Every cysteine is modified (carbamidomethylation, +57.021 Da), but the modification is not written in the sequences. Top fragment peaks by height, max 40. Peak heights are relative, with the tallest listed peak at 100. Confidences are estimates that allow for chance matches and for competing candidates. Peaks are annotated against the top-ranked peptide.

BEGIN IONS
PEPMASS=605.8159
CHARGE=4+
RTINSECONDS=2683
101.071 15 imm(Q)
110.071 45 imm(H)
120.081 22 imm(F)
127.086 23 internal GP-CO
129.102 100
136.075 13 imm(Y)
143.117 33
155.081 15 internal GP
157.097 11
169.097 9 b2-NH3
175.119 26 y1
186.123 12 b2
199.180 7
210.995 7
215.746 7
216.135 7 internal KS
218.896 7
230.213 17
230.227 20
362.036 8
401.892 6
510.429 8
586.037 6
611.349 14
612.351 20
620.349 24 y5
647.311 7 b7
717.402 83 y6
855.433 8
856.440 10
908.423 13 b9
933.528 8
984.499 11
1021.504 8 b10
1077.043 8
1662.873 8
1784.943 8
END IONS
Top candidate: KGPSGYGFNLHSDKSKPGQFIR
Certainty: high, 90%
Runners-up: none in contention
Explained intensity: 49%; Protein: Na(+)/H(+) exchange regulatory cofactor NHE-RF1 (NHERF1, O14745); Taxon: Homo sapiens; Measured neutral mass: 2419.234 Da; Order not shown by the fragments: K1-G2, P3-G7, F8-N9, H11-K16, G18-I21

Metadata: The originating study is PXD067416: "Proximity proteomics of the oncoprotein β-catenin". Organism of origin: Homo sapiens. enzyme=trypsin. Fragmentation was carried out by HCD, with LTQ Orbitrap Velos as the instrument.